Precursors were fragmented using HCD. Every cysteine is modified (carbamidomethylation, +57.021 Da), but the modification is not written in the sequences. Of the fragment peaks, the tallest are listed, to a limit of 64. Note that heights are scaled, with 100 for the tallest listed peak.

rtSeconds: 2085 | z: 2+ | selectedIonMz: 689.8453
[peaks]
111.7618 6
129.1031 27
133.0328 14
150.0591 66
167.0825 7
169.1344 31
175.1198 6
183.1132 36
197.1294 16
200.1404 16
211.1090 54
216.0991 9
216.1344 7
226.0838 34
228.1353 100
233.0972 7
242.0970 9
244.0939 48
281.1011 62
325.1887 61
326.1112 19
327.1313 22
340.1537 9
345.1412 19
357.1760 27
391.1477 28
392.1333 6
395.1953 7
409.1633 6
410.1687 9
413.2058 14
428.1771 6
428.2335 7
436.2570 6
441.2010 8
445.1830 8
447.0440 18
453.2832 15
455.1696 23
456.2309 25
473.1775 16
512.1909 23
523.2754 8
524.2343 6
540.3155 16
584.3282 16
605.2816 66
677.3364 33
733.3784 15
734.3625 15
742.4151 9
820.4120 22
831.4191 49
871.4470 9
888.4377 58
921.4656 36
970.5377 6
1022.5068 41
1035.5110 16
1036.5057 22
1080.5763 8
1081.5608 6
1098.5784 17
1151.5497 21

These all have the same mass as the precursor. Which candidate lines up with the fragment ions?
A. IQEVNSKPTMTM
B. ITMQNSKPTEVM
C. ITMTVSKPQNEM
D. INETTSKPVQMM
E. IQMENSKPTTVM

Answer: D, INETTSKPVQMM. Series b and y, matched ions: 1 for A, 1 for B, 1 for C, 14 for D and 2 for E.

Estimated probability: 99%
Fragment assignments: 150.0591 [y1] | 281.1011 [y2] | 409.1633 [y3] | 605.2816 [y5] | 733.3784 [y6] | 820.4120 [y7] | 921.4656 [y8] | 1022.5068 [y9] | 1151.5497 [y10] | 228.1353 [b2] | 357.1760 [b3] | 871.4470 [b8] | 970.5377 [b9] | 1098.5784 [b10] | 391.1477 [y3-H2O] | 392.1333 [y3-NH3] | 211.1090 [b2-NH3] | 340.1537 [b3-NH3] | 441.2010 [b4-NH3] | 1080.5763 [b10-H2O] | 1081.5608 [b10-NH3] | 200.1404 [a2] | 169.1344 [int. PV-CO] | 197.1294 [int. PV] | 216.0991 [int. NE-CO] | 216.1344 [int. SK] | 226.0838 [int. NE-H2O] | 244.0939 [int. NE] | 325.1887 [int. PVQ] | 327.1313 [int. NET-H2O] | 345.1412 [int. NET] | 453.2832 [int. KPVQ] | 456.2309 [int. PVQM]